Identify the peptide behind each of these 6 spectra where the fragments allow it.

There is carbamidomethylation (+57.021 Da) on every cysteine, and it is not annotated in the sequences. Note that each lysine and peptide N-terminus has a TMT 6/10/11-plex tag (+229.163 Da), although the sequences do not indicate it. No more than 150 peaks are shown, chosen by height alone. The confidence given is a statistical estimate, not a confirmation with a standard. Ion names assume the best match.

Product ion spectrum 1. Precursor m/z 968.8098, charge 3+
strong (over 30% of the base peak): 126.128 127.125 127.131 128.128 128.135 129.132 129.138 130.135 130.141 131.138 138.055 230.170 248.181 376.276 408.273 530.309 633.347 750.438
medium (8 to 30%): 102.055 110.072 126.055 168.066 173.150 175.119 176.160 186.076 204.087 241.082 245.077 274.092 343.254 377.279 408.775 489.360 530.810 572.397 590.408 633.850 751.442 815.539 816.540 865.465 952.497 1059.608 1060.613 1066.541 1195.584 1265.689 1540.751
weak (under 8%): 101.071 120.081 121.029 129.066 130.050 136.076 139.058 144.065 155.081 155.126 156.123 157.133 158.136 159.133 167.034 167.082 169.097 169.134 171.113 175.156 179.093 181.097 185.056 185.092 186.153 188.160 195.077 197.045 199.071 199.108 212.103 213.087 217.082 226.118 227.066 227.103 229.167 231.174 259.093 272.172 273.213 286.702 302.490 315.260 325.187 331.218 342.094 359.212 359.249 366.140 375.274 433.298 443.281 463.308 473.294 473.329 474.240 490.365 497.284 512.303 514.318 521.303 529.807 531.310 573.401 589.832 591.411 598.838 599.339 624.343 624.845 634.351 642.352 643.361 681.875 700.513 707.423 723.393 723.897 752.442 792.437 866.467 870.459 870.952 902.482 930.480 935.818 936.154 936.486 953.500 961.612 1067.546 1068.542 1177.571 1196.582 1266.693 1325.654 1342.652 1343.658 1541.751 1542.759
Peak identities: no ion series assigned
First choice: no confident match

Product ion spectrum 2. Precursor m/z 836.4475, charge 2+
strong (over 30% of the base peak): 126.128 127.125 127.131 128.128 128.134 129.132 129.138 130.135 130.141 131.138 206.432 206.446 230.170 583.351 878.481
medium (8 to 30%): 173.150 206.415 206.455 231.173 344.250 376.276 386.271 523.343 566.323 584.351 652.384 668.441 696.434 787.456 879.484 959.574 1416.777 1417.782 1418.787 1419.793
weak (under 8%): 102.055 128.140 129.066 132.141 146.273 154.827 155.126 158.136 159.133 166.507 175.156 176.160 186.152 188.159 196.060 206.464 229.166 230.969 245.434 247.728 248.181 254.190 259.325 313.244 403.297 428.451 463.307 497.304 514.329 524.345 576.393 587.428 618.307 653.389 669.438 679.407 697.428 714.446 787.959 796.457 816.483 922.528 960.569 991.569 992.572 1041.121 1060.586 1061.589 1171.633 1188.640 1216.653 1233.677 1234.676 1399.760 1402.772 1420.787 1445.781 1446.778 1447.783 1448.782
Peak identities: 376.276 [y1], 523.343 [y2], 652.384 [y3], 878.481 [y5], 991.569 [y6], 386.271 [b1], 514.329 [b2], 1060.586 [y7-H3PO4], 1188.640 [y8-H3PO4], 497.304 [b2-NH3], 583.351 [b3-H3PO4], 696.434 [b4-H3PO4], 922.528 [b6-H3PO4], 787.456 [p-H3PO4++], 102.055 [immonium E], 230.170 [tag ion], 126.128 [reporter], 127.125 [reporter], 127.131 [reporter], 128.128 [reporter], 128.134 [reporter], 128.140 [reporter], 129.132 [reporter], 129.138 [reporter], 130.135 [reporter], 130.141 [reporter], 131.138 [reporter], 132.141 [reporter 13C], 231.173 [tag ion 13C], 524.345 [y2 13C], 584.351 [b3-H3PO4 13C], 653.389 [y3 13C], 697.428 [b4-H3PO4 13C], 787.959 [p-H3PO4++ 13C], 879.484 [y5 13C], 992.572 [y6 13C], 1061.589 [y7-H3PO4 13C]
First choice: RQS[Phospho]IPEEFK
Match probability: 99%
Lower-ranked matches: none
Formula: C66[13C]8H121N16[15N]2O23P; Backbone bonds with an ion: 7 of 8; Order taken from the database: P5-E6

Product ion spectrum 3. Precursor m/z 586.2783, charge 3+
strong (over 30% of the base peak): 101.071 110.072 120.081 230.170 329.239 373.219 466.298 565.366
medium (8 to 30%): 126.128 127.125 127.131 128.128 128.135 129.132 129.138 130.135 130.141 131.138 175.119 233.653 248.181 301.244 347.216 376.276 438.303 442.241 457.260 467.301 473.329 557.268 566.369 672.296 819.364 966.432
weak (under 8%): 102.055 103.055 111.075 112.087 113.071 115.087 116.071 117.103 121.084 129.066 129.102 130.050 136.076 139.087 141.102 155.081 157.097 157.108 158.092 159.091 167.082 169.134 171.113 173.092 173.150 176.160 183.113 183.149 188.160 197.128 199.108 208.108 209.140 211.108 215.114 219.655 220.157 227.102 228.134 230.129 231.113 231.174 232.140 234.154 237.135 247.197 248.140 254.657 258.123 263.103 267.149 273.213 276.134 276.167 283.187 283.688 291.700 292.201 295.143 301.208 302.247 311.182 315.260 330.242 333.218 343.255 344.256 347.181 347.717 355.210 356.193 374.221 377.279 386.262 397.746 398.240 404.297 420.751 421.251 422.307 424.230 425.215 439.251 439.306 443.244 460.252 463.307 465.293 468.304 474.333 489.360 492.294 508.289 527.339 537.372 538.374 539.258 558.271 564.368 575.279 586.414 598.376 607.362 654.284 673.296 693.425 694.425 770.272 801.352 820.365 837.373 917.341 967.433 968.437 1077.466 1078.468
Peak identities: 175.119 [y1], 276.167 [y2], 373.219 [y3], 770.272 [y6], 917.341 [y7], 329.239 [b1], 466.298 [b2], 233.653 [b2++], 565.366 [b3], 283.187 [b3++], 693.425 [b4], 347.216 [b4++], 420.751 [b5++], 157.108 [y1-H2O], 158.092 [y1-NH3], 355.210 [y3-H2O], 356.193 [y3-NH3], 442.241 [y4-H3PO4], 557.268 [y5-H3PO4], 672.296 [y6-H3PO4], 819.364 [y7-H3PO4], 966.432 [y8-H3PO4], 301.244 [a1], 438.303 [a2], 537.372 [a3], 171.113 [int. PT-CO], 199.108 [int. PT], 209.140 [int. HV-CO], 228.134 [int. VQ], 237.135 [int. HV], 248.140 [int. QF-CO], 263.103 [int. FD], 267.149 [int. FF-CO], 276.134 [int. QF], 295.143 [int. FF], 101.071 [immonium Q], 110.072 [immonium H], 112.087 [immonium R-NH3], 120.081 [immonium F], 230.170 [tag ion], 126.128 [reporter], 127.125 [reporter], 127.131 [reporter], 128.128 [reporter], 128.135 [reporter], 129.132 [reporter], 129.138 [reporter], 130.135 [reporter], 130.141 [reporter], 131.138 [reporter], 111.075 [immonium H 13C], 121.084 [immonium F 13C], 231.174 [tag ion 13C], 234.154 [b2++ 13C], 283.688 [b3++ 13C], 302.247 [a1 13C], 330.242 [b1 13C], 347.717 [b4++ 13C], 374.221 [y3 13C], 421.251 [b5++ 13C], 439.306 [a2 13C], 443.244 [y4-H3PO4 13C], 467.301 [b2 13C], 468.304 [b2 13C2], 538.374 [a3 13C], 558.271 [y5-H3PO4 13C], 566.369 [b3 13C], 673.296 [y6-H3PO4 13C], 694.425 [b4 13C], 820.365 [y7-H3PO4 13C], 967.433 [y8-H3PO4 13C], 968.437 [y8-H3PO4 13C2]
First choice: VHVQFFDDS[Phospho]PTR
Match probability: 99%
Lower-ranked matches: none
Formula: C73[13C]4H115N19[15N]O25P; Backbone bonds with an ion: 9 of 11; Order taken from the database: D7-S9

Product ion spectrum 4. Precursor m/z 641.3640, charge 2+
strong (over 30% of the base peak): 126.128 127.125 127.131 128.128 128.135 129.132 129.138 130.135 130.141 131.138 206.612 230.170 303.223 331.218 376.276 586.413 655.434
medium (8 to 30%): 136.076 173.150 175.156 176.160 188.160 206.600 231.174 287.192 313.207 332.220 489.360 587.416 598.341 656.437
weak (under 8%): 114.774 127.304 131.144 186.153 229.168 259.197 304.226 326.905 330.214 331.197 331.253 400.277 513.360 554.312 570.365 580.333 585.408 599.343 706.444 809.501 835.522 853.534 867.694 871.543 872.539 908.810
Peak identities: 376.276 [y1], 489.360 [y2], 586.413 [y3], 331.218 [b1], 655.434 [y4-H3PO4], 853.534 [y6-H3PO4], 598.341 [b4-H3PO4], 303.223 [a1], 400.277 [a2], 230.170 [tag ion], 126.128 [reporter], 127.125 [reporter], 127.131 [reporter], 128.128 [reporter], 128.135 [reporter], 129.132 [reporter], 129.138 [reporter], 130.135 [reporter], 130.141 [reporter], 131.138 [reporter], 131.144 [reporter], 231.174 [tag ion 13C], 304.226 [a1 13C], 332.220 [b1 13C], 587.416 [y3 13C], 599.343 [b4-H3PO4 13C], 656.437 [y4-H3PO4 13C]
First choice: TPTS[Phospho]PIK
Match probability: 65%
Lower-ranked matches: TPTS[Phospho]PLK [30%]
The I/L forms fit the peaks equally well.

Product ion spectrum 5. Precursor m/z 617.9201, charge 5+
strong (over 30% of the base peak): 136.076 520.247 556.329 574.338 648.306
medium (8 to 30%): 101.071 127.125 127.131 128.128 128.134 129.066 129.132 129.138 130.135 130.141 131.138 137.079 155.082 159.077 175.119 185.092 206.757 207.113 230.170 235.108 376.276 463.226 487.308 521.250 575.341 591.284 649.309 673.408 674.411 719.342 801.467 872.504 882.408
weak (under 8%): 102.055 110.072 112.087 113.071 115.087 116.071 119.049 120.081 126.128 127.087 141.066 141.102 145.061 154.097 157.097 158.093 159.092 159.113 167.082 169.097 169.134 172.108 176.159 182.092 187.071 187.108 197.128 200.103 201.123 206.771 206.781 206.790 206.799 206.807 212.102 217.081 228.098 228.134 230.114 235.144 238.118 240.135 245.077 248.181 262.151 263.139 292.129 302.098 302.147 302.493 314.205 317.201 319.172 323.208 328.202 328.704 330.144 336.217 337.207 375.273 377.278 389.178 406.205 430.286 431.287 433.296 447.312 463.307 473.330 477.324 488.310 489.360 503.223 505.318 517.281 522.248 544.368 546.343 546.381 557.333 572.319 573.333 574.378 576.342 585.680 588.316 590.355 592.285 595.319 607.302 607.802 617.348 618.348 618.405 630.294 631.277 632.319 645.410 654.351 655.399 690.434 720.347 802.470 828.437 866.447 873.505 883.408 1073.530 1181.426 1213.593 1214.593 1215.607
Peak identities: 175.119 [y1], 262.151 [y2], 319.172 [y3], 406.205 [y4], 463.226 [y5], 520.247 [y6], 591.284 [y7], 648.306 [y8], 719.342 [y9], 882.408 [y10], 317.201 [b1], 430.286 [b2], 487.308 [b3], 574.338 [b4], 673.408 [b5], 801.467 [b6], 872.504 [b7], 158.093 [y1-NH3], 302.147 [y3-NH3], 389.178 [y4-NH3], 503.223 [y6-NH3], 630.294 [y8-H2O], 631.277 [y8-NH3], 556.329 [b4-H2O], 655.399 [b5-H2O], 546.343 [a4], 645.410 [a5], 129.066 [int. GA], 141.066 [int. SA-H2O], 141.102 [int. AP-CO], 145.061 [int. GS], 157.097 [int. PS-CO], 159.077 [int. SA], 159.113 [int. SV-CO], 167.082 [int. PS-H2O], 169.097 [int. AP], 169.134 [int. PV-CO], 172.108 [int. QA-CO], 185.092 [int. PS], 187.108 [int. SV], 197.128 [int. PV], 200.103 [int. QA], 207.113 [int. YA-CO], 212.102 [int. SAA-H2O], 228.134 [int. VQ], 230.114 [int. SAA], 235.108 [int. YA], 235.144 [int. VY-CO], 263.139 [int. VY], 292.129 [int. YGA], 632.319 [int. PSYGAR], 101.071 [immonium Q], 112.087 [immonium R-NH3], 136.076 [immonium Y], 230.170 [tag ion], 126.128 [reporter], 127.125 [reporter], 127.131 [reporter], 128.128 [reporter], 128.134 [reporter], 129.132 [reporter], 129.138 [reporter], 130.135 [reporter], 130.141 [reporter], 131.138 [reporter], 137.079 [immonium Y 13C], 431.287 [b2 13C], 488.310 [b3 13C], 521.250 [y6 13C], 522.248 [y6 13C2], 557.333 [b4-H2O 13C], 575.341 [b4 13C], 576.342 [b4 13C2], 592.285 [y7 13C], 649.309 [y8 13C], 674.411 [b5 13C], 720.347 [y9 13C], 802.470 [b6 13C], 873.505 [b7 13C], 883.408 [y10 13C]
First choice: SLGSVQAPSYGARPVSSAASVYAGAGGSGSR selected as M+2
Match probability: 99%
Lower-ranked matches: none
Formula: C128[13C]4H212N39[15N]O45; Backbone bonds with an ion: 17 of 30; Order taken from the database: P8-V21

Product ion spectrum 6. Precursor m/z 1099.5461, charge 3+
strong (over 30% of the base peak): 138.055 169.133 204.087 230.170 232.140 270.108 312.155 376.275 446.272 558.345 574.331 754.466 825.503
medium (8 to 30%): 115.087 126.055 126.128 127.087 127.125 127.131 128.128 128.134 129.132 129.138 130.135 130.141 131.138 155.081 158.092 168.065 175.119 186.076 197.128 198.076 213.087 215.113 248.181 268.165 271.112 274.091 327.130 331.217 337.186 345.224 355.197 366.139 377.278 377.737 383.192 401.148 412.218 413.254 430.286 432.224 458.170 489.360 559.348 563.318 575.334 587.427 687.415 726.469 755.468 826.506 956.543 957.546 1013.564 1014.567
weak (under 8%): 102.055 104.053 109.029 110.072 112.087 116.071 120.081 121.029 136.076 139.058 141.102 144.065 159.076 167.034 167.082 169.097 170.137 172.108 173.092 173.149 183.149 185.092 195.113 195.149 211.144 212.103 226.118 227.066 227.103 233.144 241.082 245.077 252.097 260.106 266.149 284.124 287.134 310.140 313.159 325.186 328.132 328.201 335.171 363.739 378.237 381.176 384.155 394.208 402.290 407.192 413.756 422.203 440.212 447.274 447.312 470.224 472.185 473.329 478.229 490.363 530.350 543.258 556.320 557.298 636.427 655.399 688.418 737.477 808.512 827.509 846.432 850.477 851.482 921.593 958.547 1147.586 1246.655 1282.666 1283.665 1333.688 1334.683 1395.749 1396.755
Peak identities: no ion series assigned
First choice: not identified

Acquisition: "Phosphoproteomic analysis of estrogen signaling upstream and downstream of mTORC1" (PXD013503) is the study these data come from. Organism(s): Homo sapiens. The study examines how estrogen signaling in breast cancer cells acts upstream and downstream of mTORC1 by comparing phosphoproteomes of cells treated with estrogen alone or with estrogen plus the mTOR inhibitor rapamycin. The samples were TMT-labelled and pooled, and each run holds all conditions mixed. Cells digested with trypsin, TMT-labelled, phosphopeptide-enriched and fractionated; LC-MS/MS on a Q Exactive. For these measurements the instrument was Q Exactive.